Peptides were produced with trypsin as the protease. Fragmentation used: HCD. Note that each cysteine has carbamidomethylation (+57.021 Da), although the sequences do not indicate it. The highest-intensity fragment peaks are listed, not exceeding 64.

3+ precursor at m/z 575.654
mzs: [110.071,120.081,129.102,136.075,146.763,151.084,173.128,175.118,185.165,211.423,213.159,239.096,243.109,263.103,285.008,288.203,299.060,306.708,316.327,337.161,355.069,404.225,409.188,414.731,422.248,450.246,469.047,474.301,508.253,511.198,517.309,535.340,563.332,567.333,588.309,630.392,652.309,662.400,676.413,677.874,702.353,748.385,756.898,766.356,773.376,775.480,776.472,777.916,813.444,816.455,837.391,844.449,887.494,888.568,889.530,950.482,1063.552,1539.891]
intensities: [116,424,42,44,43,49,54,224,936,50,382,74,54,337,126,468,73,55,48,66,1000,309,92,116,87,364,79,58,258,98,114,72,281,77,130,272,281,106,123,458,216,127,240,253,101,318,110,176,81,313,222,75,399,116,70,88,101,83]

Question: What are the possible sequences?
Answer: VLLGAHALLANGSVM(+15.99)SR (99%)

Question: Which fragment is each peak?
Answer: 185.17 is a2 | 213.16 is b2 | 775.48 is b8 | 652.31 is y6 | 508.25 is y4 | 766.36 is y7 | 756.90 is y15^2+ | 175.12 is y1 | 837.39 is y8 | 702.35 is y7-CH4SO | 588.31 is y6-CH4SO | 748.39 is y15-NH3^2+ | 110.07 is imm(H) | 888.57 is b9 | 662.40 is b7 | 1063.55 is y10 | 409.19 is y3 | 950.48 is y9 | 813.44 is y16^2+ | 337.16 is int GAHA | 243.11 is int ANG

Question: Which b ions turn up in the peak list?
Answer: b2, b7, b8 and b9.